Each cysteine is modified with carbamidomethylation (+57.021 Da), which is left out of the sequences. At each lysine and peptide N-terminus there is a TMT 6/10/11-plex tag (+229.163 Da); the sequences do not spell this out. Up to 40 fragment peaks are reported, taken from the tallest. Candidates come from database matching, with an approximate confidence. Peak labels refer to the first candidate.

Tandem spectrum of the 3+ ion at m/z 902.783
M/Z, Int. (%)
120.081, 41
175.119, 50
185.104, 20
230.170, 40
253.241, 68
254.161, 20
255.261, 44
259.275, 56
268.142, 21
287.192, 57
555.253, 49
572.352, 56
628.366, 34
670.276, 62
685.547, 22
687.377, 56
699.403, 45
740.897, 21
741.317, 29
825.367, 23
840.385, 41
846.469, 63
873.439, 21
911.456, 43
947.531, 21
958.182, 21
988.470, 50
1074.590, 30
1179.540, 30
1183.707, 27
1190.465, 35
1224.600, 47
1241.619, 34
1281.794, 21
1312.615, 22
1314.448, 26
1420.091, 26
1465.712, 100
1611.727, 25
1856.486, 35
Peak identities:
120.08: immonium F
175.12: y1+
230.17: tag ion
254.16: internal PR
287.19: b1+
555.25: internal PRDAD
572.35: y5+
628.37: b4+
670.28: internal PRDADD
687.38: y6+
699.40: b5+
846.47: b6+
873.44: y8+
988.47: y9+
1074.59: b8+
1224.60: y11-NH3+
1241.62: y11+
1465.71: b11+
Proposed sequence: GPPFAFVEFEDPRDADDAVVQR - 99%
Molecular formula: C119[13C]4H181N30[15N]O38 | Calculated mass: 2705.3288 Da | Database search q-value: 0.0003

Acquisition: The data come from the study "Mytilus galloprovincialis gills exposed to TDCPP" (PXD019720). organism=Mytilus galloprovincialis. Gill proteins extracted in urea/thiourea/CHAPS, pooled (4 gills), acetone-precipitated, reduced, alkylated, trypsin-digested, TMT6plex-labelled, high-pH reversed-phase fractionated (8 fractions); nanoLC-MS/MS on an LTQ Orbitrap Elite. Experimental condition: run type: fraction series; material: gills; mixed conditions: control, solvent control (acetone) and TDCPP 10 µg/L at 7 and 28 days; extract: high pH reversed-phase peptide fraction; fraction: fraction 4. For digestion, trypsin was used. MS instrument: LTQ Orbitrap Elite.